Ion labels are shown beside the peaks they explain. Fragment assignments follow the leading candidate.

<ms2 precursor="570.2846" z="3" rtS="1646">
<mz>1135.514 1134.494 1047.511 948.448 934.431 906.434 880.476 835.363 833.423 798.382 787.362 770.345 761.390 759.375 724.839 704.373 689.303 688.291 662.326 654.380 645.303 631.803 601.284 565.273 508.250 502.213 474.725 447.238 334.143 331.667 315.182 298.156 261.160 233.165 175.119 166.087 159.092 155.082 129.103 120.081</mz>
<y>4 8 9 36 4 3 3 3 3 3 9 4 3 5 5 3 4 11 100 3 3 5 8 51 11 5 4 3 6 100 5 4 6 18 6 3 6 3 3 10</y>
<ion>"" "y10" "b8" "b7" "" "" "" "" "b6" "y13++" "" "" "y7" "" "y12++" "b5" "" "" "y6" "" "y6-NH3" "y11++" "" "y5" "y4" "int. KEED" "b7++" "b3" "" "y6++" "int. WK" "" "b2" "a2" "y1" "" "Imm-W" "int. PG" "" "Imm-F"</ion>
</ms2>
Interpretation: IFWKEEDVPGGFER
Estimated probability: 99%
Alternatives: nothing close
Mods: none; Monoisotopic mass: 1707.8257 Da; Mass error: +3.7 ppm; Share of listed intensity explained: 84%; Backbone bonds with an ion: 11 of 13; Protein match: Dissimilatory sulfite reductase alpha subunit (SAMN02745219_00872, A0A1M6D9M2); Residues the ladder does not order: G11-E13

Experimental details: Sample details: organism: Desulfofundulus kuznetsovii; strain: TPOSR; material: cells; genotype: wild type; treatment: electron donor: butanol; dose: 5 mM; medium: sulfate basal medium with cobalt and vitamin B12; time: mid-exponential phase; setting: 55 °C. Peptides were generated by digestion with trypsin. These are HCD spectra acquired on Orbitrap Exploris 480.